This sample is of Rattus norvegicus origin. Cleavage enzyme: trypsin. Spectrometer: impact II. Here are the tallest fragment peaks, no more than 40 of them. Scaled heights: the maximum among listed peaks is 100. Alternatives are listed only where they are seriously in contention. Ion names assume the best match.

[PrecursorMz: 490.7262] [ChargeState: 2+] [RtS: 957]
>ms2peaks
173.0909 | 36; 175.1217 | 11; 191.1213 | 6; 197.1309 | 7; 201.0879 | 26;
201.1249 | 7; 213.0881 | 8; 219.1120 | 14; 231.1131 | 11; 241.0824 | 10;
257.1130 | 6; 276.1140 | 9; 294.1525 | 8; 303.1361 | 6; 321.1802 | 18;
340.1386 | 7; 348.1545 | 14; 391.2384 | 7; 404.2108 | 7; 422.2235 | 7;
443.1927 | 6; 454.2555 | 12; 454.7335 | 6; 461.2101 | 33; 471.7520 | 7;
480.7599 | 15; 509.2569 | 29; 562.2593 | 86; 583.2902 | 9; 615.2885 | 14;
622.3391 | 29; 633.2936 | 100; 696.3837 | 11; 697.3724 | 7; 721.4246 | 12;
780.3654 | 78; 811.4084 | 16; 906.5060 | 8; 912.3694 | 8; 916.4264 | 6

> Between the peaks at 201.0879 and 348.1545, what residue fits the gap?
Gap of 147.0666 observed, consistent with residue mass 147.0684 for phenylalanine (F).

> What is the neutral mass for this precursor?
979.438 Da, the result of (m/z minus 1.00728) times 2.

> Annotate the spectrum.
175.1217 y1; 461.2101 y4; 231.1131 y4 2+; 562.2593 y5; 633.2936 y6; 780.3654 y7; 201.0879 b2; 348.1545 b3; 443.1927 y4-H2O; 615.2885 y6-H2O; 173.0909 a2; 219.1120 internal FA

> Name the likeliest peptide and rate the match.
AEFATGNDR
Confidence: 99%

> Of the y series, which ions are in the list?
y1, y4, y5, y6 and y7.

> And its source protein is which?
14-3-3 protein epsilon (Ywhae, P62260), residues 133 to 141.